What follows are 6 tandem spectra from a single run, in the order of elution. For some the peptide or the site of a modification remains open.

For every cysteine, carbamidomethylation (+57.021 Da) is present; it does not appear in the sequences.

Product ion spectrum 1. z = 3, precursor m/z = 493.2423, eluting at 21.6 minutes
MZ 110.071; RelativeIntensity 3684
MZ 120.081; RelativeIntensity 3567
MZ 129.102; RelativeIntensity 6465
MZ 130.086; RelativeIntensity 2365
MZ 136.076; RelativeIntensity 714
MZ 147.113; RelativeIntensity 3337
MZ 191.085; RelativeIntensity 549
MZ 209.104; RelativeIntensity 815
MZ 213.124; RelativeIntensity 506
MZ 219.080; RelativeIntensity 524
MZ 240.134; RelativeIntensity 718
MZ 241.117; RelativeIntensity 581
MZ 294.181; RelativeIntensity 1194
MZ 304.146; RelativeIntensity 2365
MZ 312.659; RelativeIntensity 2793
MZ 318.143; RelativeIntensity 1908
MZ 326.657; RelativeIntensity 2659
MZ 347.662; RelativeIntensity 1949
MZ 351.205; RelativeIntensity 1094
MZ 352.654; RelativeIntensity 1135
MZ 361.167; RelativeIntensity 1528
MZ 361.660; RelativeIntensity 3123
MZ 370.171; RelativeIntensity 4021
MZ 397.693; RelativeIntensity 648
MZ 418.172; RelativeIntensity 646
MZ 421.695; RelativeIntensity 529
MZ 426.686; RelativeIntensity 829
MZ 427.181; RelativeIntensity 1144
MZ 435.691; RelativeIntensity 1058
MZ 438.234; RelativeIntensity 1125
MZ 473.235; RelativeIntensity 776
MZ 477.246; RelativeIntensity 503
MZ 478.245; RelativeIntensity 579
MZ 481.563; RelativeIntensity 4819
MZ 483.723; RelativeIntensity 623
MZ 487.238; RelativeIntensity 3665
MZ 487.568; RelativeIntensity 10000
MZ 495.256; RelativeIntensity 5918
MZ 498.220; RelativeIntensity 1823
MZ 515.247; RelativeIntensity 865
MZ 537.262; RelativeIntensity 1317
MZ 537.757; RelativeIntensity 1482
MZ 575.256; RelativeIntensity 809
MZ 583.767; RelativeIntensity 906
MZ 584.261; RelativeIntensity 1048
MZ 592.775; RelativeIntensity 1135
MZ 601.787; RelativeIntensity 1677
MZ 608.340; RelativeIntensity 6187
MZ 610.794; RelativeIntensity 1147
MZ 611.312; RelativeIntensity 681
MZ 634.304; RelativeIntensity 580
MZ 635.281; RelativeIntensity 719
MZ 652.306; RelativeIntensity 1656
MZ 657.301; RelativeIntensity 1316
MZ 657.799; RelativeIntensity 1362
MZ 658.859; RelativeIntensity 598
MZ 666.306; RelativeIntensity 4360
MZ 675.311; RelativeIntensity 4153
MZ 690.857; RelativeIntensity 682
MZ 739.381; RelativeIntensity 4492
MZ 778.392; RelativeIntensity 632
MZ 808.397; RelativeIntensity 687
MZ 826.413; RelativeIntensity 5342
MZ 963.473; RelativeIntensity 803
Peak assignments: 147.11: y1 +K, 294.18: y2 +F, 351.21: y3 +G, 438.23: y4 +S, 495.26: y5 +G, 608.34: y6 +L, 739.38: y7 +M, 826.41: y8 +S, 963.47: y9 +H, 610.79: y11++ +EQ, 675.31: y12++ +E, 515.25: b4, 652.31: b5 +H, 326.66: b5++, 370.17: b6++ +S, 435.69: b7++ +M, 592.78: b11++, 666.31: b12++ +F, 129.10: y1-H2O, 130.09: y1-NH3, 477.25: y5-H2O, 808.40: y8-H2O, 473.24: y9-H2O++, 537.26: y10-H2O++, 537.76: y10-NH3++, 601.79: y11-H2O++, 240.13: b2-H2O, 241.12: b2-NH3, 498.22: b4-NH3, 635.28: b5-NH3, 318.14: b5-NH3++, 361.17: b6-H2O++, 361.66: b6-NH3++, 426.69: b7-H2O++, 427.18: b7-NH3++, 483.72: b8-NH3++, 583.77: b11-H2O++, 584.26: b11-NH3++, 657.30: b12-H2O++, 657.80: b12-NH3++, 487.24: prec-H2O+++, 487.57: prec-NH3+++, 191.09: int(SM-CO), 219.08: int(SM), 110.07: imm. H, 120.08: imm. F
Best hit: KEEQHSMLGSGFK
Assignment confidence: 0.99
Share of listed intensity explained: 83%

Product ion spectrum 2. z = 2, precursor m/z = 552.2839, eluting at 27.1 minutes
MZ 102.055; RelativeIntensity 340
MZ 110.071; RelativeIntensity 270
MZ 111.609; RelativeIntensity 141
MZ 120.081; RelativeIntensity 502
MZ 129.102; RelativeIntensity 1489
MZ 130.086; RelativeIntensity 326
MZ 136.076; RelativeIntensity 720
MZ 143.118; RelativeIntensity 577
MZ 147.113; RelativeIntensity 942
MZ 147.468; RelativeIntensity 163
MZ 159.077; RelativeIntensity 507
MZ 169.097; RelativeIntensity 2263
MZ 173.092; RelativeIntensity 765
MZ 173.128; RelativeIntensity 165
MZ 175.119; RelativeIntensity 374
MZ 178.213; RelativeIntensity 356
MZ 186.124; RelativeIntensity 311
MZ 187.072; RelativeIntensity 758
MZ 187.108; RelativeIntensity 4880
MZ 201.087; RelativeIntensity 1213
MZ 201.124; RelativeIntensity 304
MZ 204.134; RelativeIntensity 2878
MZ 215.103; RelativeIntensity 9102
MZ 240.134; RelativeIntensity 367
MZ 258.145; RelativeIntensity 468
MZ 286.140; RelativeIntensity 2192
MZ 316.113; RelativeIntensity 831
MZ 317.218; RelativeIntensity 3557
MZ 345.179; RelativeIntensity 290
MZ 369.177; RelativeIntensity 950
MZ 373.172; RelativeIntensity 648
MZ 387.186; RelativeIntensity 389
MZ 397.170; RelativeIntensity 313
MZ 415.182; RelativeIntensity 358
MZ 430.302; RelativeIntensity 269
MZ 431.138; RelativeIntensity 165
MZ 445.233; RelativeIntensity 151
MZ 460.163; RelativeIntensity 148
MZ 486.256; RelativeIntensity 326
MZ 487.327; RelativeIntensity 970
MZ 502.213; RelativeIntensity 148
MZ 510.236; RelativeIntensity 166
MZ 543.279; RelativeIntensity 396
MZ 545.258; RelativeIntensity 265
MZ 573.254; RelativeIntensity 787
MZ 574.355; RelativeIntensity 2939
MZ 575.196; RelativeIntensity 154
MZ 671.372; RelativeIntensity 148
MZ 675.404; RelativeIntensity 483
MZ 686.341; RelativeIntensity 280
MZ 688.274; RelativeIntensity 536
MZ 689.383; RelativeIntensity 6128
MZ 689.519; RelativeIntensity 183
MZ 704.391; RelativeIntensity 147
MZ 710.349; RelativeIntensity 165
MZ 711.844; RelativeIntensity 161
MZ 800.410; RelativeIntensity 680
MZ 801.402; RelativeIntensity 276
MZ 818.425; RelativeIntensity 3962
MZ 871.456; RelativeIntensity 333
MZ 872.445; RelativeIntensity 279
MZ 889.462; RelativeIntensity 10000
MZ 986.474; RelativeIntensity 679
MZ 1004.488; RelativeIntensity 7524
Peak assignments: 147.11: y1 +K, 204.13: y2 +G, 317.22: y3 +L, 430.30: y4 +I, 487.33: y5 +G, 574.36: y6 +S, 689.38: y7 +D, 818.43: y8 +E, 889.46: y9 +A, 445.23: y9++, 1004.49: y10 +D, 215.10: b2 +VD, 286.14: b3 +A, 415.18: b4 +E, 129.10: y1-H2O, 130.09: y1-NH3, 186.12: y2-H2O, 671.37: y7-H2O, 800.41: y8-H2O, 801.40: y8-NH3, 871.46: y9-H2O, 986.47: y10-H2O, 397.17: b4-H2O, 187.11: a2, 258.15: a3, 387.19: a4, 543.28: prec-H2O++, 159.08: int(DA-CO), 173.09: int(AE-CO), 187.07: int(DA), 201.09: int(AE), 316.11: int(DAE), 373.17: int(DSGI), 431.14: int(DAED), 102.06: imm. E, 872.45: y9-H2O M+1
Best hit: VDAEDSGILGK
Assignment confidence: 0.99
Share of listed intensity explained: 86%

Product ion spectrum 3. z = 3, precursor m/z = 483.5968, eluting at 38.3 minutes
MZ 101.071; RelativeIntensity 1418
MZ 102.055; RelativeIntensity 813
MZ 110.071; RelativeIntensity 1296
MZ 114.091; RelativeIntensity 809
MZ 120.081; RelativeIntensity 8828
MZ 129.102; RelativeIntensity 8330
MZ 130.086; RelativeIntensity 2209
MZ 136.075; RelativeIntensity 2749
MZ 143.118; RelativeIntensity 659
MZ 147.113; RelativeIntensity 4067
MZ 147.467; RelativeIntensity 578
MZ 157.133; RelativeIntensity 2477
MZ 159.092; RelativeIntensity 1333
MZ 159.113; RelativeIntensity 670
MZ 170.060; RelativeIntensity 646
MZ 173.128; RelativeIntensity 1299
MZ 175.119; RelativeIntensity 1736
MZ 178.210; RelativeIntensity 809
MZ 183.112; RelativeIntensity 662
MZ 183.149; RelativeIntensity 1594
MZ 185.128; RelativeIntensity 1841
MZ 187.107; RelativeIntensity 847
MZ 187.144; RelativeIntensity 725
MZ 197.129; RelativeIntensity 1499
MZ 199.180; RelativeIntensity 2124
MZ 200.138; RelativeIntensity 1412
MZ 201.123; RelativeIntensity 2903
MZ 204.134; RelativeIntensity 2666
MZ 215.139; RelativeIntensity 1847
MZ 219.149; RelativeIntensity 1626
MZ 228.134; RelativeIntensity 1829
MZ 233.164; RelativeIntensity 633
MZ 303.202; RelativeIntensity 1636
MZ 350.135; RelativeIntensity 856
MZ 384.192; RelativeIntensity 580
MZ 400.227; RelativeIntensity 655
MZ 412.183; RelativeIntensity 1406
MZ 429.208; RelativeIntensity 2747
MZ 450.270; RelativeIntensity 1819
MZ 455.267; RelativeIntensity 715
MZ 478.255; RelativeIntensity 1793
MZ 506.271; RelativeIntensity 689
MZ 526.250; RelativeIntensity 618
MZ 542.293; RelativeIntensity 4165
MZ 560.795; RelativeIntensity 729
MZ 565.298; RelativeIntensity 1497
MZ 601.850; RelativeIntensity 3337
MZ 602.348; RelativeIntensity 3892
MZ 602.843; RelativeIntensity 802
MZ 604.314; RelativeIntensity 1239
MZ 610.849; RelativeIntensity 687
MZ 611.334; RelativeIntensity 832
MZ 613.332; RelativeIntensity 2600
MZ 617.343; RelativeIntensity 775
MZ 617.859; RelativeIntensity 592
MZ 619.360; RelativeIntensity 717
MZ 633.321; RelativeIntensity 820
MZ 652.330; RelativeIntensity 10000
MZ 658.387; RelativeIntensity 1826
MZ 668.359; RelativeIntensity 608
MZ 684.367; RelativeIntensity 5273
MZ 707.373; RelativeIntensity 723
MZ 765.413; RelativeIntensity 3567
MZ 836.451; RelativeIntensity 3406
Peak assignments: 147.11: y1 +K, 204.13: y2 +G, 303.20: y3 +V, 450.27: y4 +F, 565.30: y5 +D, 652.33: y6 +S, 765.41: y7 +I, 836.45: y8 +A, 429.21: b4, 542.29: b5 +L, 613.33: b6 +A, 684.37: b7 +A, 129.10: y1-H2O, 130.09: y1-NH3, 187.11: y2-NH3, 412.18: b4-NH3, 157.13: int(LA-CO), 173.13: int(IS-CO), 183.11: int(IS-H2O), 185.13: int(LA), 201.12: int(IS), 350.14: int(SDF), 101.07: imm. Q, 120.08: imm. F
Best hit: KN[Deamidated]GQLAAISDFVGK
Assignment confidence: 0.98
Share of listed intensity explained: 61%

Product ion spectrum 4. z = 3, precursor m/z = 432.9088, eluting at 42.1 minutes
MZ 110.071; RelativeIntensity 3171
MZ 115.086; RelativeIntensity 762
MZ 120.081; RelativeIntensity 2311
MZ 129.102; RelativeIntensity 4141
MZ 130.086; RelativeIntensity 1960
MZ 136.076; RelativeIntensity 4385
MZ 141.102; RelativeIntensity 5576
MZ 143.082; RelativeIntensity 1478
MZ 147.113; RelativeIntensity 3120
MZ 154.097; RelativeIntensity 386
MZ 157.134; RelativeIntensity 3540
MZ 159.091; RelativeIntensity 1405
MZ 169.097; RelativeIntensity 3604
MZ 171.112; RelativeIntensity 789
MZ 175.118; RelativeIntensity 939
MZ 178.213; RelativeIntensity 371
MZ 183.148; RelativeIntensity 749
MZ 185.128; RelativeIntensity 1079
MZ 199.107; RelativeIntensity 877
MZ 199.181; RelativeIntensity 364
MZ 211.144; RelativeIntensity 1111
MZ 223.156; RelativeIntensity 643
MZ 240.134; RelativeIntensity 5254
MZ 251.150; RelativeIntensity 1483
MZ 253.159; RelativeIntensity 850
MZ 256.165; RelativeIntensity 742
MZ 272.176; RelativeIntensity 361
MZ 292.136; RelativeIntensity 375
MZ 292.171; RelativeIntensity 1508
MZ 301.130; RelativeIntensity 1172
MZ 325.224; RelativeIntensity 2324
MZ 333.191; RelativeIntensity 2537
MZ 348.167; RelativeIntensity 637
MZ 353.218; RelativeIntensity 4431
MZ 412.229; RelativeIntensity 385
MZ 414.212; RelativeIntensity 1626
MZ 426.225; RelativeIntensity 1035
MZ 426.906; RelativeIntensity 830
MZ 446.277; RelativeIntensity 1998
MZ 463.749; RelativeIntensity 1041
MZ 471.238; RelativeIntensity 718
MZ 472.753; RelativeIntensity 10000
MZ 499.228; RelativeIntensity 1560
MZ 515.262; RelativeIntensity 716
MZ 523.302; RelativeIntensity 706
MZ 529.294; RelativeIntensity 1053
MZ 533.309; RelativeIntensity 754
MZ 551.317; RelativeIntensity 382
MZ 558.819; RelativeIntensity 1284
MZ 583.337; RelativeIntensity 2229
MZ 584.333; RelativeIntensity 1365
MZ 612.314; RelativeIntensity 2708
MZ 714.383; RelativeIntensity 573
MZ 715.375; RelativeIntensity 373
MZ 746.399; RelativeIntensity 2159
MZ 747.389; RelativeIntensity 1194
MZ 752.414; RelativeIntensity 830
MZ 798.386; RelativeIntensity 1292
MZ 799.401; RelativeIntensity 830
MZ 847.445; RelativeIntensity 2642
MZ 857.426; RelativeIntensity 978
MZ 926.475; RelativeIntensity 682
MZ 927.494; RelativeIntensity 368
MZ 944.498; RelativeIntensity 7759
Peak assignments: 147.11: y1 +K, 333.19: y2 +W, 446.28: y3 +L, 583.34: y4 +H, 292.17: y4++, 746.40: y5 +Y, 847.45: y6 +T, 944.50: y7 +P, 472.75: y7++, 529.29: y8++ +L, 169.10: b2 +PA, 240.13: b3 +A, 353.22: b4 +L, 551.32: b6 +PT, 714.38: b7 +Y, 426.23: b8++ +H, 129.10: y1-H2O, 130.09: y1-NH3, 463.75: y7-H2O++, 533.31: b6-H2O, 141.10: a2, 325.22: a4, 426.91: prec-H2O+++, 115.09: int(AA-CO), 143.08: int(AA), 157.13: int(AL-CO), 171.11: int(PT-CO), 183.15: int(LP-CO), 185.13: int(AL), 199.11: int(PT), 211.14: int(LP), 223.16: int(HL-CO), 251.15: int(HL), 256.17: int(AAL), 301.13: int(YH), 414.21: int(YHL), 499.23: int(PTYH), 515.26: int(TYHL), 612.31: int(PTYHL), 798.39: int(PTYHLW), 110.07: imm. H, 136.08: imm. Y, 159.09: imm. W, 584.33: y4 M+1, 715.38: b7 M+1, 747.39: y5 M+1, 799.40: int(PTYHLW) M+1
Best hit: PAALPTYHLWK
Assignment confidence: 0.99
Share of listed intensity explained: 89%

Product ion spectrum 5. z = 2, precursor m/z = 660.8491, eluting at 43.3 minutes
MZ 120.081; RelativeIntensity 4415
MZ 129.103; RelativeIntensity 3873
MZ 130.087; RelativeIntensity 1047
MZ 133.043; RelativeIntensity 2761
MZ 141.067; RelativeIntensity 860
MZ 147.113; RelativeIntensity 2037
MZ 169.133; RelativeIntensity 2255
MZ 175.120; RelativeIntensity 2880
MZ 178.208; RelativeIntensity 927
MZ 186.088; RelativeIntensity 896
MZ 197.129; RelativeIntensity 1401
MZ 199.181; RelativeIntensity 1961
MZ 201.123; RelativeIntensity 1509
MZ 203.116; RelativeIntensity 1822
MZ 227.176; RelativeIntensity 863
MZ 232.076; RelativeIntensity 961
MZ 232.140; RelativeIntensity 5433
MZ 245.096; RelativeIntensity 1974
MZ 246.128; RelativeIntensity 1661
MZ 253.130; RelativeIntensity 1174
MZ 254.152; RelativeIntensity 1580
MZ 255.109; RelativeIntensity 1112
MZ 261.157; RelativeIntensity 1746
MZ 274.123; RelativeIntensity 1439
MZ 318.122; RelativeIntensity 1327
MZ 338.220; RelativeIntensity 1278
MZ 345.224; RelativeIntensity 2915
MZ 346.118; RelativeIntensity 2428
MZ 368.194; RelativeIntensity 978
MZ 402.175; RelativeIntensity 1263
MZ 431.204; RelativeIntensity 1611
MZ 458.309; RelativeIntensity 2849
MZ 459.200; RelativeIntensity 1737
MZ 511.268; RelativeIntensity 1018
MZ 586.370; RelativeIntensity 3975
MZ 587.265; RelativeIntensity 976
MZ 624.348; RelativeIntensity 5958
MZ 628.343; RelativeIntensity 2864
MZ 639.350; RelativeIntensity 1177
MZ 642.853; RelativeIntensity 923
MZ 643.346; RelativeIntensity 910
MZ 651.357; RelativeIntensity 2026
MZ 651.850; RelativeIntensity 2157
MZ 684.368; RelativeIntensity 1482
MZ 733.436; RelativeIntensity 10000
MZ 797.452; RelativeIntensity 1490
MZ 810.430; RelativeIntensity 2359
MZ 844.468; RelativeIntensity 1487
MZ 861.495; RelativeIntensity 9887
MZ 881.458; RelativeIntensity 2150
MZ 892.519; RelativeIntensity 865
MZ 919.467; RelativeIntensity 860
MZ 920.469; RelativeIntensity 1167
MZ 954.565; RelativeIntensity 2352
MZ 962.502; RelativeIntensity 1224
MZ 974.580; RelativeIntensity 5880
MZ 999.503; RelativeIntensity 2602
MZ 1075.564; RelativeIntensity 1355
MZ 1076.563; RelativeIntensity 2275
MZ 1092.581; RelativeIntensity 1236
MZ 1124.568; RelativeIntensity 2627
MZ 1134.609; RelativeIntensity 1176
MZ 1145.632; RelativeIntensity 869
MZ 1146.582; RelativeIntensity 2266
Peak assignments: 175.12: y1 +R, 232.14: y2 +G, 345.22: y3 +L, 458.31: y4 +L, 586.37: y5 +Q, 733.44: y6 +F, 861.50: y7 +Q, 974.58: y8 +L, 1134.61: y9 +C, 186.09: b3 +GGA, 346.12: b4 +C, 459.20: b5 +L, 587.27: b6 +Q, 844.47: y7-NH3, 318.12: a4, 431.20: a5, 199.18: int(LL-CO), 227.18: int(LL), 232.08: int(AC), 246.13: int(CL-CO), 274.12: int(CL), 402.18: int(CLQ), 120.08: imm. F, 133.04: imm. C(cam)
Best hit: GGACLQFQLLGR via the M+1 peak
Assignment confidence: 0.99
Share of listed intensity explained: 50%

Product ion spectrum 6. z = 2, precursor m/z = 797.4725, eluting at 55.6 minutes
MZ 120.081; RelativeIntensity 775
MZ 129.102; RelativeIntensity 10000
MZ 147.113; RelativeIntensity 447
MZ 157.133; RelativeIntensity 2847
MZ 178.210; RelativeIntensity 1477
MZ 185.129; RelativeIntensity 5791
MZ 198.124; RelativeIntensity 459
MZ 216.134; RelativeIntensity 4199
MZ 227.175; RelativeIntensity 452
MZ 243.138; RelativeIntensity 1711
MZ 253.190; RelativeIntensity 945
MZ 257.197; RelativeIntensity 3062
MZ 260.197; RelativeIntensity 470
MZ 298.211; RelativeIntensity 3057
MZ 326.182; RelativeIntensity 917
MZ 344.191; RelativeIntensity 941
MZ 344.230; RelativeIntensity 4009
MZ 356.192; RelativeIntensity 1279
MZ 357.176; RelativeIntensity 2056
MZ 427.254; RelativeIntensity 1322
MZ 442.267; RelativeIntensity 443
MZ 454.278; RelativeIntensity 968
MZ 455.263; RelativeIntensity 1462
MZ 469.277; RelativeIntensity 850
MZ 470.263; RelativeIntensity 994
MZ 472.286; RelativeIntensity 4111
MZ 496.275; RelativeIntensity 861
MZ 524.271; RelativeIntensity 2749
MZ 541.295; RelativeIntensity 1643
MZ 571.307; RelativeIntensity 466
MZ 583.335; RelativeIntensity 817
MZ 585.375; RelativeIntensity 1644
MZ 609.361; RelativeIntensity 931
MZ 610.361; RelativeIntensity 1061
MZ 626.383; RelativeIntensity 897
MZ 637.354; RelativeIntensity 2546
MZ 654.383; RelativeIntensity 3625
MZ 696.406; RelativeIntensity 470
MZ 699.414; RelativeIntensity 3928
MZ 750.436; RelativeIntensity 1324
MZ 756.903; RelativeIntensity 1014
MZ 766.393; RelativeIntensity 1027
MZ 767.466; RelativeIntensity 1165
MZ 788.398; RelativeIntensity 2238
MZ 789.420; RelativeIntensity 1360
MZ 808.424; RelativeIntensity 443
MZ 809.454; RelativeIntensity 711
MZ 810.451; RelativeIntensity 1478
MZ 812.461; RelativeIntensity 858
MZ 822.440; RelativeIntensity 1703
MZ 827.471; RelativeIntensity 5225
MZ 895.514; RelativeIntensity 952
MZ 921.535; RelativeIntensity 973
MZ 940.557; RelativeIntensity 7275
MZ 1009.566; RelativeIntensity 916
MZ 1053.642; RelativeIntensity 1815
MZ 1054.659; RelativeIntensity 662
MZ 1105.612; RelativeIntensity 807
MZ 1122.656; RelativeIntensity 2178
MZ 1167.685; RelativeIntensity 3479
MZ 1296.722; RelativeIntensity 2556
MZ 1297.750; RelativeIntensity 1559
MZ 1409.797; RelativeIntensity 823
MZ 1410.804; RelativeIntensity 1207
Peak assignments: 147.11: y1 +K, 344.23: y3 +S[Dehydrated]K, 472.29: y4 +Q, 585.38: y5 +I, 699.41: y6 +N, 827.47: y7 +Q, 940.56: y8 +L, 1053.64: y9 +L, 1167.69: y10 +N, 1296.72: y11 +E, 1409.80: y12 +L, 185.13: b2 +AL, 298.21: b3 +L, 427.25: b4 +E, 541.30: b5 +N, 654.38: b6 +L, 767.47: b7 +L, 895.51: b8 +Q, 1009.57: b9 +N, 1122.66: b10 +I, 129.10: y1-H2O, 257.20: y2-H2O, 454.28: y4-H2O, 455.26: y4-NH3, 809.45: y7-H2O, 810.45: y7-NH3, 696.41: y12-H2O++, 524.27: b5-NH3, 637.35: b6-NH3, 750.44: b7-NH3, 1105.61: b10-NH3, 157.13: a2, 626.38: a6, 198.12: int(S[Dehydrated]K), 227.18: int(LL), 243.14: int(LE), 326.18: int(QS[Dehydrated]K), 356.19: int(LQN), 357.18: int(LEN), 469.28: int(NLLQ), 470.26: int(LLEN), 1054.66: y9 M+1, 1410.80: y12 M+1
Best hit: ALLENLLQNIQS[Dehydrated]KK
Assignment confidence: 0.80

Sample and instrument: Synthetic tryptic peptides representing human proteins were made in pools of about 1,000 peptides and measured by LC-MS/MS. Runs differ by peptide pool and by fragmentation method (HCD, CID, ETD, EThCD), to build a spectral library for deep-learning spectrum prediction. Sample details: run type: standard; material: synthetic tryptic peptide pool. Note that the data were acquired on Orbitrap Fusion ETD with HCD fragmentation. No biological sample was used; the peptides were synthesised.